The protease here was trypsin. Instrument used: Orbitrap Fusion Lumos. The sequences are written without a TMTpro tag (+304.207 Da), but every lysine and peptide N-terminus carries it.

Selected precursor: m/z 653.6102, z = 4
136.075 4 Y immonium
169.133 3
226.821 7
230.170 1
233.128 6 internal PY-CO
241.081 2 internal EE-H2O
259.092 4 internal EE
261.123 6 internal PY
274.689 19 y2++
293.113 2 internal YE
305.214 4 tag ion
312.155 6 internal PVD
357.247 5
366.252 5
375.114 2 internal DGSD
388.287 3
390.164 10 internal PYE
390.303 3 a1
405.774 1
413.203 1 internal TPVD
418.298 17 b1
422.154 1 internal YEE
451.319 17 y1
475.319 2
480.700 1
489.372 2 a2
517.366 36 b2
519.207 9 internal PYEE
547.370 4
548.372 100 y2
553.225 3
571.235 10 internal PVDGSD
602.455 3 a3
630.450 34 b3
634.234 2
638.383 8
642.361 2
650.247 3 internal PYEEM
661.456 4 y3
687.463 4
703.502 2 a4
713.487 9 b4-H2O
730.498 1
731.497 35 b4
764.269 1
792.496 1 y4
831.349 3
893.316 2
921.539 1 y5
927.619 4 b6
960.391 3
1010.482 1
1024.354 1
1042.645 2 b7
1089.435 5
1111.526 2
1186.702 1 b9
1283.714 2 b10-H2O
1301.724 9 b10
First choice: LVITPVDGSDPYEEMIPK
Match probability: 99%
Formula: C106[13C]14H193N21[15N]4O36S | Calculated mass: 2610.4112 Da | Error: +0.2 ppm | Intensity explained: 84% | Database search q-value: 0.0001 | Precursor neutral mass: 2610.412 Da